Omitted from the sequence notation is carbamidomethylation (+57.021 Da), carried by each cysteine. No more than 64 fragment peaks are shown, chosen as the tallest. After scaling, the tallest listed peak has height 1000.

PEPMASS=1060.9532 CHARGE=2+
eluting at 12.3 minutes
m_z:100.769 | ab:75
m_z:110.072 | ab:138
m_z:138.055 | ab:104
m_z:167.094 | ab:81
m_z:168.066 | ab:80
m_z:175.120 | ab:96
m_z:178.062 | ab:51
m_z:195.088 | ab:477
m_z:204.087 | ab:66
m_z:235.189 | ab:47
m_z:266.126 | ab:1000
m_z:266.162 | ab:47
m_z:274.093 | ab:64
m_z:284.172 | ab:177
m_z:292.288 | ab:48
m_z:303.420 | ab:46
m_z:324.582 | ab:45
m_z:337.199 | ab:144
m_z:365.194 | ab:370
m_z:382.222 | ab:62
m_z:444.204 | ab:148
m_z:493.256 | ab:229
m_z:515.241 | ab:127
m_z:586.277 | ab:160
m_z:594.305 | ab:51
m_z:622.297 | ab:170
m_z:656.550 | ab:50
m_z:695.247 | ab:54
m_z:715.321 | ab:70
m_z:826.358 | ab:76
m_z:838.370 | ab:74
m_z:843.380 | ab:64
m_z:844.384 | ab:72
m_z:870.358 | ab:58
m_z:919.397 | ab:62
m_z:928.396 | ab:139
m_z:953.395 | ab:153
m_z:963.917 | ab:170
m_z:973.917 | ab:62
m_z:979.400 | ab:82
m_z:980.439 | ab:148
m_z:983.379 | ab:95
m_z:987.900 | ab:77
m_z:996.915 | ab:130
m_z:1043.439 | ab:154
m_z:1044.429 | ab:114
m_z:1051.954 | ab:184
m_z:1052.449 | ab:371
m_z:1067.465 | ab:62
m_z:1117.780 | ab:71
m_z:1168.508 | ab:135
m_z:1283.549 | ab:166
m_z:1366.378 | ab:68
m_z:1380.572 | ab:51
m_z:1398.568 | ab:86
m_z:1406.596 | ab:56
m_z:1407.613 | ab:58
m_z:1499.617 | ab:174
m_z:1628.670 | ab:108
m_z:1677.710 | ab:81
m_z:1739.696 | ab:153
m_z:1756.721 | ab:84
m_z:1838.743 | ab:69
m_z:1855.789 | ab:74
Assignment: GHAVQETDDTSHQEAACHK - 99%
Formula: C84H129N29O34S
Theoretical neutral mass: 2119.8977 Da
Protein: Alpha-1-antiproteinase (SERPINA1, P34955)
Position in protein: 29-47
Species: Bos taurus
Observed mass: 2119.892 Da
Peptide ends: one end was not made by the enzyme
Fragment ions: imm(H) at 110.072 | a2 at 167.094 | b2 at 195.088 | b3 at 266.126 | y2-H2O at 266.162 | y2 at 284.172 | a4 at 337.199 | b4 at 365.194 | y3 at 444.204 | b5 at 493.256 | y4 at 515.241 | y5 at 586.277 | b6 at 622.297 | y6 at 715.321 | y7-NH3 at 826.358 | b8 at 838.370 | y7 at 843.380 | y15-NH3++ at 870.358 | y16-H2O++ at 919.397 | y16++ at 928.396 | b9 at 953.395 | y17++ at 963.917 | b18-NH3++ at 979.400 | y8 at 980.439 | b18++ at 987.900 | prec-H2O++ at 1051.954 | prec-NH3++ at 1052.449 | y9 at 1067.465 | y10 at 1168.508 | y11 at 1283.549 | y12-H2O at 1380.572 | y12 at 1398.568 | b13 at 1406.596 | y13 at 1499.617 | y14 at 1628.670 | b16 at 1677.710 | y15-NH3 at 1739.696 | y15 at 1756.721 | y16-NH3 at 1838.743 | y16 at 1855.789

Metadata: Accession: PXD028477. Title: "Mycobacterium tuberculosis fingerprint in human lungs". Organisms in this study: Homo sapiens and Mycobacterium tuberculosis H37Rv. Sample details: material: exhaled breath condensate; extract: total protein, trypsin digest. The protein sample was treated with trypsin for digestion. Analysis was carried out on Q Exactive HF-X.